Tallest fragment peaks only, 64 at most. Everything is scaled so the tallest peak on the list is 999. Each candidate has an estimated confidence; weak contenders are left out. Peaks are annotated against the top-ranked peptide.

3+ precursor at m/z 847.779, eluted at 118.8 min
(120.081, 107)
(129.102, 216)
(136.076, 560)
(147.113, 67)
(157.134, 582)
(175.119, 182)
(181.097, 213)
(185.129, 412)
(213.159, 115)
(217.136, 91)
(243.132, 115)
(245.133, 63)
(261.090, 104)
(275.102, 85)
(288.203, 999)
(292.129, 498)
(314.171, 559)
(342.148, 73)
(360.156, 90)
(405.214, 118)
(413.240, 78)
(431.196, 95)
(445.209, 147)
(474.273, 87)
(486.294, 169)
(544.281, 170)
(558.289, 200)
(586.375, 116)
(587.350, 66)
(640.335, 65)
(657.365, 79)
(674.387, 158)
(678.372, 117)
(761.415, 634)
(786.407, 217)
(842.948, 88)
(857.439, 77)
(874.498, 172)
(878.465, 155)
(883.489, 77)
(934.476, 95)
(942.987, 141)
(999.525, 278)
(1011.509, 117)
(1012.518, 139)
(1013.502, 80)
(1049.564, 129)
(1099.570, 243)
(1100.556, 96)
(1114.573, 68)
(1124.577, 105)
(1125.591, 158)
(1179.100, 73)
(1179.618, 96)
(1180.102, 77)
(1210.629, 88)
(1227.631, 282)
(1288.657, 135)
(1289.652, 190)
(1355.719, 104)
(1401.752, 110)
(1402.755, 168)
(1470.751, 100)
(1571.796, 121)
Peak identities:
* 175.119 = y1
* 288.203 = y2
* 474.273 = y4
* 587.350 = y5
* 674.387 = y6
* 761.415 = y7
* 874.498 = y8
* 1099.570 = y11
* 1227.631 = y12
* 1355.719 = y13
* 678.372 = y13^2+
* 1470.751 = y14
* 1571.796 = y15
* 842.948 = y16^2+
* 878.465 = y17^2+
* 942.987 = y18^2+
* 999.525 = y19^2+
* 1114.573 = y21^2+
* 1179.100 = y22^2+
* 185.129 = b2
* 314.171 = b3
* 445.209 = b4
* 544.281 = b5
* 657.365 = b6
* 786.407 = b7
* 857.439 = b8
* 934.476 = b18^2+
* 157.134 = a2
* 213.159 = int VL
* 243.132 = int IE
* 261.090 = int EM
* 342.148 = int EMV-H2O
* 360.156 = int EMV
* 413.240 = int VLEA
Interpretation: AIEMVLEALTDKQN(-17.03)GAISSLADIR (0.70)
Observed mass: 2540.315 Da

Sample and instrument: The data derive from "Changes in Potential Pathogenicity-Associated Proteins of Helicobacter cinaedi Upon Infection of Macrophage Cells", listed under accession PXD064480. Material from Helicobacter cinaedi CCUG 18818 = ATCC BAA-847 was analysed. Experimental condition: strain: ATCC BAA-847. Protease used: trypsin. Mass spectrometer: Q Exactive HF.